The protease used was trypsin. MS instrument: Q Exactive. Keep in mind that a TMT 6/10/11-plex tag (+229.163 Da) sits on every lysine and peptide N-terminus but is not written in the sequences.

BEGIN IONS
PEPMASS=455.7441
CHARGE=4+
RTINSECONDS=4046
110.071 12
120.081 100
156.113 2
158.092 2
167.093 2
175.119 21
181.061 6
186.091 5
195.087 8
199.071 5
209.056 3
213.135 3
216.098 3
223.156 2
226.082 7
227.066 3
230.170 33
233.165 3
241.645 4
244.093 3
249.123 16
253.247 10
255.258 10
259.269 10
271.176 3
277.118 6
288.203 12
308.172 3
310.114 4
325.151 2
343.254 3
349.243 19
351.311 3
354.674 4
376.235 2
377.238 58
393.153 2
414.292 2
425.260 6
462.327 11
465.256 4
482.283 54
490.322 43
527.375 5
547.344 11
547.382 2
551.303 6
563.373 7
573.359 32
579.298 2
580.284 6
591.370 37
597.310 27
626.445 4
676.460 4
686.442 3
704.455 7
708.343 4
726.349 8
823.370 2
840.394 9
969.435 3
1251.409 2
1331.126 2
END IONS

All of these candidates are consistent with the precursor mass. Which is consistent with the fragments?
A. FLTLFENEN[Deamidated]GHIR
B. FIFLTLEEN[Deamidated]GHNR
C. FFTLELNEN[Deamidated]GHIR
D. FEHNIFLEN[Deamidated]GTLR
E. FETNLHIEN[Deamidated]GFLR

FLTLFENEN[Deamidated]GHIR, choice A. Totals of matched b and y ions: 14 for A, 4 for B, 10 for C, 3 for D and 3 for E.

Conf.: secure, 99%
Annotation: 120.08: immonium F; 377.24: b1+; 482.28: y4+; 490.32: b2+; 591.37: b3+; 230.17: cleaved tag; 573.36: b3-H2O+; 597.31: y5+; 175.12: y1+; 349.24: a1+; 249.12: int FE-CO; 288.20: y2+; 110.07: immonium H; 462.33: a2+; 840.39: y7+; 195.09: int GH; 726.35: y6+; 226.08: int EN-H2O; 563.37: a3+; 704.46: b4+; 425.26: y3+; 277.12: int FE; 580.28: y5-NH3+; 465.26: y4-NH3+; 310.11: int N[Deamidated]GH; 241.65: y4++; 354.67: y6-H2O++; 676.46: a4+; 708.34: y6-H2O+; 271.18: y2-NH3+; 213.14: y3++; 216.10: int EN-CO; 969.44: y8+; 308.17: int GHI; 244.09: int EN; 686.44: b4-H2O+; 158.09: y1-NH3+; 823.37: y7-NH3+; 167.09: int GH-CO